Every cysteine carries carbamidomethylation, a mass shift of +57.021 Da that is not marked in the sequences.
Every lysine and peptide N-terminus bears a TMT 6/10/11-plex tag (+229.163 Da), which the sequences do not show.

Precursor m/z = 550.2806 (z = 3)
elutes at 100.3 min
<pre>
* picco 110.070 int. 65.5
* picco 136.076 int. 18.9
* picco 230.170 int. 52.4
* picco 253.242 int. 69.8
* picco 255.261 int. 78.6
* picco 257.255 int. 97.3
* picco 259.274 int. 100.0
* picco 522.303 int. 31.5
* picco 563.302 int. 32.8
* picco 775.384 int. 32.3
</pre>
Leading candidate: EFGPDSQHFLSR
Reliability: probable, 90%
PTMs: only the fixed ones; Elemental formula: C71[13C]4H110N19[15N]O22; Error: -0.5 ppm; Taxon: Mytilus galloprovincialis; Stretches of unproven order: E1-G3, P4-D5, S6-H8, F9-R12
Annotated peaks: 522.303: y4, 563.302: b3, 775.384: b5, 110.070: imm H, 230.170: whole tag

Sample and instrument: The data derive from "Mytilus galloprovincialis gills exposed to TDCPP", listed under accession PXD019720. Source species: Mytilus galloprovincialis. Sample details: run type: fraction series; material: gills; mixed conditions: control, solvent control (acetone) and TDCPP 10 µg/L at 7 and 28 days; extract: high pH reversed-phase peptide fraction; fraction: fraction 6. Protease: trypsin. Recorded on LTQ Orbitrap Elite.